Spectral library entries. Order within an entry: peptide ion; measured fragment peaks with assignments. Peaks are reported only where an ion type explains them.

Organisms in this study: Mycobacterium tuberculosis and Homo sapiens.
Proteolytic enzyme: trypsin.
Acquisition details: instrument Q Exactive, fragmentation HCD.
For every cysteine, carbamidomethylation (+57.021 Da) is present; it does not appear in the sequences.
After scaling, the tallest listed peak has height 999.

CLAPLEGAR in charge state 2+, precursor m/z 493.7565
133.0426 166 a1
141.1016 31 internal AP-CO
158.0919 69 y1-NH3
169.0967 36 internal AP
175.1183 195 y1
183.1486 109 internal PL-CO
211.1433 75 internal PL
246.1261 999 a2
274.1208 244 b2
303.1763 173 y3
321.6811 68 y6++
340.1856 47 internal PLE
345.1578 184 b3
415.1907 26 y4-NH3
432.2184 99 y4
545.3023 106 y5
625.3282 50 y6-NH3
642.3546 629 y6
695.3823 26 y7-H2O
696.3673 34 y7-NH3
713.3915 446 y7
826.4758 54 y8
Assignment confidence: confident, 99%

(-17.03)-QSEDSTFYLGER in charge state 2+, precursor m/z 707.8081
102.0549 445 imm(E)
120.0804 156 imm(F)
136.0752 233 imm(Y)
158.0917 109 y1-NH3
171.0758 262 a2
175.1187 577 y1
181.0605 149 b2-H2O
199.0709 330 b2
203.0655 131 internal DS
227.0645 121 internal ED-H2O
245.0757 300 internal ED
310.1034 240 b3-H2O
328.1111 260 b3
361.1822 803 y3
425.1279 139 b4-H2O
443.1381 652 b4
457.2382 115 y4-NH3
474.2657 651 y4
530.1713 154 b5
613.2060 170 b6-H2O
637.3285 999 y5
784.3964 812 y6
885.4421 363 y7
972.4767 279 y8
1087.4944 166 y9
Assignment confidence: confident, 99%